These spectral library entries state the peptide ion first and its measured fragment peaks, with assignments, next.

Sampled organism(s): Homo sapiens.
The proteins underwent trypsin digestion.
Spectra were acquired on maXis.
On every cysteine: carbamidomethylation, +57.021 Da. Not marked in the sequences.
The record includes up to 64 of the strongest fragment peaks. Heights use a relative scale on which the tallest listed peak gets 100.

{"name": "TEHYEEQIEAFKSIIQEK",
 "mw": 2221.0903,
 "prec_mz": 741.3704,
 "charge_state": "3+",
 "mz": [2222.11,1992.01,1480.74,717.42,2121.09,997.01,927.98,917.36,992.59,1063.61,615.28,503.23,1230.54,1997.17,387.18,1037.51,664.28,735.38,1192.65,1692.90,368.17,1331.05,1030.46,1377.63,517.30,1280.69,926.41,1256.59,1117.46,2019.89,2012.13,845.51,980.47,1159.50,1199.60,734.61,598.32,832.88,1318.78,789.30,883.41,914.13,653.39,622.32,625.31,898.89,867.42,430.21,1124.48,737.87,1232.55,878.36,1170.05,301.16,565.29,604.19,514.28,736.03,800.36,806.33,515.73,1030.56],
 "int": [100,44,19,7,6,6,6,4,4,4,3,3,2,2,2,2,2,2,2,2,2,2,2,2,2,2,2,2,2,2,1,1,1,1,1,1,1,1,1,1,1,1,1,1,1,1,1,1,1,1,1,1,1,1,1,1,1,1,1,1,1,1],
 "annotation": ["precursor","y16","","y6","y17","","y15++","b7","y8","y9","","","b10","","y3-NH3","","","precursor-H2O+++","y10","","","","b8","b11","y4","","","","","","","y7","","b9","","","","","","b6","","","y11++","","","","","","","","","","","","","","","","","","b8++",""]}
Confidence: 99%

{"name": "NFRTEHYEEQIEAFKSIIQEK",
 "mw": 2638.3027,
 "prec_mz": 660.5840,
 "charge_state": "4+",
 "mz": [2639.34,2641.32,2621.34,717.42,1334.57,1648.74,1577.71,699.39,1207.52,475.22,648.32,393.19,517.30,1985.09,1223.52,1063.62,653.87,1902.19,785.37,775.42,529.26,845.51,920.47,992.58,1674.89,1447.71,1691.89,539.75,1576.71,546.28,824.38,603.77,457.23,1191.65,1602.75,1433.80,814.47,701.33,618.01,630.38,550.25,387.18,771.35,1769.94,1470.64,651.22,978.49,2833.62,440.20,781.40,1049.48,996.46,384.18,500.25,537.73,589.72,704.36,1973.98,526.24,815.37,671.32,690.68,571.27,379.20],
 "int": [100,26,26,18,14,10,7,7,7,6,6,6,6,6,6,5,5,5,5,5,5,5,5,4,4,4,4,4,4,4,4,4,4,4,3,3,3,3,3,3,3,3,3,3,3,3,3,2,2,2,2,2,2,2,2,2,2,2,2,2,2,2,2,2],
 "annotation": ["","","","y6","b10","","b12 isotope","","","","b5","b6++","y4","","","y9","","","b6","","","y7","","y8","y14-NH3","","y14","","b12","","b13++","b9++","","","","y12","","","","y5","","y3-NH3","","","","","","","","","","b16-H2O++","b6-H2O++","","","","","y16-H2O","b12+++","b13-H2O++","","","",""]}
Confidence: 99%

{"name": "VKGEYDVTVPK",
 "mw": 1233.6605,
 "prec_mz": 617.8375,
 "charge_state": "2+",
 "mz": [1234.66,1007.50,1135.60,1238.65,1216.65,1218.53,792.40,1202.55,1207.58,874.43,992.51,1060.56,821.44,543.35,487.33,766.41,995.52,862.41,764.38,532.26,892.44,921.43,701.32,665.28,746.34,1105.59,647.27,774.34,587.30,451.25,343.23,991.52,977.43,566.79,963.53,608.33,737.38,461.21,603.34,423.23,580.31,830.46,973.51,473.49,560.79,1025.52,444.28,481.22,791.41,506.24,596.30,1106.56,663.34,410.28,748.37,817.47,603.64,867.48,856.45,1055.47,414.19,690.32,945.55,846.43],
 "int": [100,69,66,22,19,15,14,13,12,12,11,11,9,8,7,7,7,7,7,6,6,6,6,6,6,5,5,5,5,5,5,5,5,5,5,4,4,4,4,4,4,4,4,4,4,4,4,4,4,4,4,3,3,3,3,3,3,3,3,3,3,3,3,3],
 "annotation": ["","y9","y10","","","","","","","b8-H2O","","","y7","y5","","","","","","","b8","","","","","","","","","","","b9","","","","","","","","","","","","","","","y4","","","","","","","","","","","","","","","","",""]}
Confidence: 99%